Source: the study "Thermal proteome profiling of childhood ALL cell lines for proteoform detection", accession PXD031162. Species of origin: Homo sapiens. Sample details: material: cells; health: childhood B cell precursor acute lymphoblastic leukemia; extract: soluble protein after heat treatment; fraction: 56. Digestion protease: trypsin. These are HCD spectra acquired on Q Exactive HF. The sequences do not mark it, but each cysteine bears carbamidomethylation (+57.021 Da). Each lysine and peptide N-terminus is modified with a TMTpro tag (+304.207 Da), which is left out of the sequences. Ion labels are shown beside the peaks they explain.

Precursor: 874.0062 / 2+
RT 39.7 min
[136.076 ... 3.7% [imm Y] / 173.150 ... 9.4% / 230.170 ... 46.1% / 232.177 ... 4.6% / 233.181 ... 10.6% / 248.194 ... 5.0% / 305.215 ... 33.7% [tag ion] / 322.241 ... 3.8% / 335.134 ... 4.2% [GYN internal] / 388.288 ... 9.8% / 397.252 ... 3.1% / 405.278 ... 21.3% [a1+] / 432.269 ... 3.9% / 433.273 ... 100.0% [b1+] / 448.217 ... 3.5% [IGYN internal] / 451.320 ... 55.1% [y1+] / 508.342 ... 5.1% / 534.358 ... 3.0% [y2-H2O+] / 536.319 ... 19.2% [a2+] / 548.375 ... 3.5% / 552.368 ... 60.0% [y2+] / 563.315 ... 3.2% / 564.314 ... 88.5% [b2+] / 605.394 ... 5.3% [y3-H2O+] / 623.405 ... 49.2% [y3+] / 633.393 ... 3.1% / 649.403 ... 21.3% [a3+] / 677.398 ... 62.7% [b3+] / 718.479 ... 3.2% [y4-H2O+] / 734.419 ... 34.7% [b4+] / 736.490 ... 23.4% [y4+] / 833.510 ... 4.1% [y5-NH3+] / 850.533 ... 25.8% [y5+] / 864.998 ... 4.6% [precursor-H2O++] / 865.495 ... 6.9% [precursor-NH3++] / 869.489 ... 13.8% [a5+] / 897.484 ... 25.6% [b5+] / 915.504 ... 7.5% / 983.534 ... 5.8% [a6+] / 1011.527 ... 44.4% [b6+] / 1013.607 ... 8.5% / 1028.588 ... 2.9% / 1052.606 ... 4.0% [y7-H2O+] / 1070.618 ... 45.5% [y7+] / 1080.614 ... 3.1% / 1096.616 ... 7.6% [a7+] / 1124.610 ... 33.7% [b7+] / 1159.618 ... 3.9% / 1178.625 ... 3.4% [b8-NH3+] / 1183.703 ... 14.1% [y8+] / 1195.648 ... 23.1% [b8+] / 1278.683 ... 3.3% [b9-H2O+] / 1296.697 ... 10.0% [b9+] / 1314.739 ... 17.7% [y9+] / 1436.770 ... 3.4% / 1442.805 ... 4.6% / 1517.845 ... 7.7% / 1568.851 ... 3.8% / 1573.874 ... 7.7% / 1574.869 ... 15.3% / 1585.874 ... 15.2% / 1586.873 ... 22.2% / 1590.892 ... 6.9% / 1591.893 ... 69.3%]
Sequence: QMIGYNLATK, probability 99%
Elemental formula: C66[13C]14H133N15[15N]4O21S
Error: -1.0 ppm
Bond coverage: 9 of 9
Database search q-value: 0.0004
Protein match: Succinate--CoA ligase [GDP-forming] subunit beta, mitochondrial (SUCLG2, Q96I99)
Residues: 119-128
Organism: Homo sapiens
Order not fixed by the main ion series: none